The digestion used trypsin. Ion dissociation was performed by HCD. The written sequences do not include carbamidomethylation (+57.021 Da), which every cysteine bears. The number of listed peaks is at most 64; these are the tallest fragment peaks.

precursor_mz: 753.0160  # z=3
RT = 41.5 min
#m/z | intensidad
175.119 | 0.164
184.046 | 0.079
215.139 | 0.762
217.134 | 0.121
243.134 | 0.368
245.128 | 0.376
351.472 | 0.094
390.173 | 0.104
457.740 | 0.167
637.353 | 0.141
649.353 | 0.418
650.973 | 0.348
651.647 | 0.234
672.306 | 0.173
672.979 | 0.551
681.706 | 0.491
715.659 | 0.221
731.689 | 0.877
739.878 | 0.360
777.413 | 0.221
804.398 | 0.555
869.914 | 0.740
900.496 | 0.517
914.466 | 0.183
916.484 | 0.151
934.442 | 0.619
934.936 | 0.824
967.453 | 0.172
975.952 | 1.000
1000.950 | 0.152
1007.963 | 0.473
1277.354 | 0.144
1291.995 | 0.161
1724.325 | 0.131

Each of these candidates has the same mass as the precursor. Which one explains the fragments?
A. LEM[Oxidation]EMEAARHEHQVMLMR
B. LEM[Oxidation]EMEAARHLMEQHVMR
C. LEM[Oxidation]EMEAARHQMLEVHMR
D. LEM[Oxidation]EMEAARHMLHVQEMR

LEM[Oxidation]EMEAARHEHQVMLMR (A). Looking at matched b and y ions, we get 12 for A, 8 for B, 8 for C and 8 for D.

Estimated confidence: firm
Peak assignments: 175.12 -> y1 | 215.14 -> a2 | 243.13 -> b2 | 390.17 -> b3 | 457.74 -> y7++ | 649.35 -> y5 | 672.31 -> y16+++ | 731.69 -> p-CH4SO+++ | 739.88 -> y12++ | 777.41 -> y6 | 804.40 -> y13++ | 869.91 -> y14++ | 914.47 -> y7 | 934.44 -> y15++ | 934.94 -> y15++ isotope | 1007.96 -> y16++